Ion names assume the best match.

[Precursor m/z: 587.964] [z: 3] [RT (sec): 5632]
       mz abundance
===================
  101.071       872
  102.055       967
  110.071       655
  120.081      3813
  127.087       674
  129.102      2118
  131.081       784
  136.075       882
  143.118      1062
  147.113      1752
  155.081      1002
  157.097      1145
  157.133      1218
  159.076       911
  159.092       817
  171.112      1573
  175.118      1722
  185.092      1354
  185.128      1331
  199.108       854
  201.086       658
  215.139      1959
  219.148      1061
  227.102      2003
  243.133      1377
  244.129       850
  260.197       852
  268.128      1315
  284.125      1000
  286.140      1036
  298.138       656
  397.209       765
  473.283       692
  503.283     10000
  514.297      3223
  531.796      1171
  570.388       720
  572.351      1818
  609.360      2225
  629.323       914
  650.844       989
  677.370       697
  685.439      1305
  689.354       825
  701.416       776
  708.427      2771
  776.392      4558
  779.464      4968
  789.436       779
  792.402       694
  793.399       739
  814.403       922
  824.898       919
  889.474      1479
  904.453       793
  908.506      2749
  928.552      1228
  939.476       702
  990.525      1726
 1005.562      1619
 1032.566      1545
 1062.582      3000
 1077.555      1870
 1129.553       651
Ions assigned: 175.118 y1, 1032.566 y8, 824.898 y14++, 171.112 b2, 268.128 b3-NH3, 143.118 a2, 110.071 imm. H, 136.075 imm. Y
Best hit: IGNDC[+57.0215]AVTMVHLIYR [0.90]
Modified residues: carbamidomethylation on C5
Calculated monoisotopic mass: 1760.8702 Da
Matched intensity: 10%
Backbone bonds with an ion: 4 of 14
Stretches of unproven order: N3-V7, T8-Y14
Probable second peptide in the scan: LGPEAVYSVLK/2 at m/z 588.34, with 147.113 y1, 260.197 y2, 397.209 b4, 609.360 y5, 708.427 y6, 779.464 y7, 908.506 y8, 1005.562 y9, 1062.582 y10

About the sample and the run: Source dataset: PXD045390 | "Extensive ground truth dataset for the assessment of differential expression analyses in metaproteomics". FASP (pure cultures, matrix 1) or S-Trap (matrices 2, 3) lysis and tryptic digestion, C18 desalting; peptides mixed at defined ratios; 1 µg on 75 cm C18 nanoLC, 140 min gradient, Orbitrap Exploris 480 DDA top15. Proteins were proteolysed with trypsin. MS2 spectra: HCD, acquired on Orbitrap Exploris 480.